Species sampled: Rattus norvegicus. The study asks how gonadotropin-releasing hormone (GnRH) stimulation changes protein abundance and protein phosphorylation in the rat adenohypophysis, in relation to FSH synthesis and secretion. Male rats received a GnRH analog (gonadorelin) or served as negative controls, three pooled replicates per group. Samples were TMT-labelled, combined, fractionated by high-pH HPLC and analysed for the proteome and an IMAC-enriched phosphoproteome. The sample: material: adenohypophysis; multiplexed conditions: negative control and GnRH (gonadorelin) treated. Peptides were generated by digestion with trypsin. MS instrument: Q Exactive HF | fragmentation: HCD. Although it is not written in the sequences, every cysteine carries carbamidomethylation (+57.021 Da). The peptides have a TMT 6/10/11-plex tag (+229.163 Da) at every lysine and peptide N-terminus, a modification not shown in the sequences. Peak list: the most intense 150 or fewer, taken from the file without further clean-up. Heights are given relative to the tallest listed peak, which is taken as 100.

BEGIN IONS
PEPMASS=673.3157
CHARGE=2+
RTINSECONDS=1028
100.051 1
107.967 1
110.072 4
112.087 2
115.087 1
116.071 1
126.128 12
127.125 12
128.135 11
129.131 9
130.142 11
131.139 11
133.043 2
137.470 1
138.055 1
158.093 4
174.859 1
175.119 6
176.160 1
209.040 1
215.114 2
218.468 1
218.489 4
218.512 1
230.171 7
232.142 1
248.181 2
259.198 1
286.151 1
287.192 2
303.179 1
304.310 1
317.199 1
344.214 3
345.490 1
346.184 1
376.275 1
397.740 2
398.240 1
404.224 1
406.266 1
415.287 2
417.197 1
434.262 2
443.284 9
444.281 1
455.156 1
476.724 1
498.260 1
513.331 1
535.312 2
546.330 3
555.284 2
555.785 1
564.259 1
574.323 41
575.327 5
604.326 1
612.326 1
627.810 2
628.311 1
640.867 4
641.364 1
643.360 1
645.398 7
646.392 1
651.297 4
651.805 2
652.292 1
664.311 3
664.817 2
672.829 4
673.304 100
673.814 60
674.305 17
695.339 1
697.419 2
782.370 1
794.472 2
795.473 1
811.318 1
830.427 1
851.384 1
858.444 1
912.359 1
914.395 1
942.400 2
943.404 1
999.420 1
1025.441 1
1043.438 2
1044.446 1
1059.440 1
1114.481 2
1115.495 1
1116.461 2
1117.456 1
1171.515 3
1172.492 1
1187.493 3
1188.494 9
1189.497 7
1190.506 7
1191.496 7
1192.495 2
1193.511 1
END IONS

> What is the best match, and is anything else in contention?
GFTCSCTAGR
Certainty: 0.99

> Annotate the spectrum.
imm. R-NH3 112.087
tag reporter 126.128
tag reporter 127.125
tag reporter 128.135
tag reporter 129.131
tag reporter 130.142
tag reporter 131.139
imm. C(cam) 133.043
y1-NH3 158.093
y1 175.119
y2-NH3 215.114
cleaved tag 230.171
y2 232.142
a1 259.198
y3-NH3 286.151
b1 287.192
y3 303.179
y4 404.224
a2 406.266
b2 434.262
b3 535.312
y5 564.259
y6 651.297
precursor-H2O^2+ 664.311
precursor-H2O^2+ iso1 664.817
b4 695.339
b5 782.370
y7 811.318
y8 912.359
b6 942.400
b6 iso1 943.404
b7-H2O 1025.441
b7 1043.438
b7 iso1 1044.446
y9 1059.440
b8 1114.481
b9 1171.515

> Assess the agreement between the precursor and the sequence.
Against the calculated m/z of 673.3131, the error is +3.8 ppm.

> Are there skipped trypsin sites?
None.